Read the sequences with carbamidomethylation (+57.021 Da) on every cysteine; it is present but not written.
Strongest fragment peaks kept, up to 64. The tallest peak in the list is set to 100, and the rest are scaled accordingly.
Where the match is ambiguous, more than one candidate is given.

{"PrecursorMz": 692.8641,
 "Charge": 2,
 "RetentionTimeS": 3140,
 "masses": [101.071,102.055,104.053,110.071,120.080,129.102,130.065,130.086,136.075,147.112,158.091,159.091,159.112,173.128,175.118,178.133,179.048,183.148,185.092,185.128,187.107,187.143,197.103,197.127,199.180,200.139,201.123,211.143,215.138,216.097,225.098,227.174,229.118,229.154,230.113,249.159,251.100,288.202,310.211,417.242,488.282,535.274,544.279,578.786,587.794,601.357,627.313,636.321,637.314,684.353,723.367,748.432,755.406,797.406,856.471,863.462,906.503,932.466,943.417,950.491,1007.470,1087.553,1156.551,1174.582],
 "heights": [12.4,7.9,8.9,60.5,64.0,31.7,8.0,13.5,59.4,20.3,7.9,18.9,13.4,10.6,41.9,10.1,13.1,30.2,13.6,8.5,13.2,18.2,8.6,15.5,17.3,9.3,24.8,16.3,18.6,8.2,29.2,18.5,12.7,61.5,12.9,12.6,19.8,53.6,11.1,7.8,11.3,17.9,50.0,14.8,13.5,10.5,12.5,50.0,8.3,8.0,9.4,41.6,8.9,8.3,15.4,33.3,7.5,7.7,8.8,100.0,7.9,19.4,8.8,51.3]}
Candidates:
#1 LPSHSDFLAELR | 0.99
PTMs: none; Calculated mass: 1383.7147 Da; Share of listed intensity explained: 56%; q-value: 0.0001; Species: Homo sapiens; Measured neutral mass: 1383.714 Da
Peak identities: 175.118 y1 | 288.202 y2 | 417.242 y3 | 488.282 y4 | 748.432 y6 | 863.462 y7 | 950.491 y8 | 1087.553 y9 | 544.279 y9^2+ | 1174.582 y10 | 587.794 y10^2+ | 636.321 y11^2+ | 211.143 b2 | 158.091 y1-NH3 | 535.274 y9-H2O^2+ | 578.786 y10-H2O^2+ | 627.313 y11-H2O^2+ | 183.148 a2 | 684.353 precursor-NH3^2+ | 185.092 int PS | 185.128 int LA | 197.103 int SH-CO | 225.098 int SH | 102.055 immonium E | 110.071 immonium H | 120.080 immonium F

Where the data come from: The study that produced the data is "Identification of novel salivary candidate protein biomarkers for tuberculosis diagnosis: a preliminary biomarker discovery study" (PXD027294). The sample was obtained from Homo sapiens. The sample: material: saliva. Protease used: trypsin. Instrument: Q Exactive, HCD.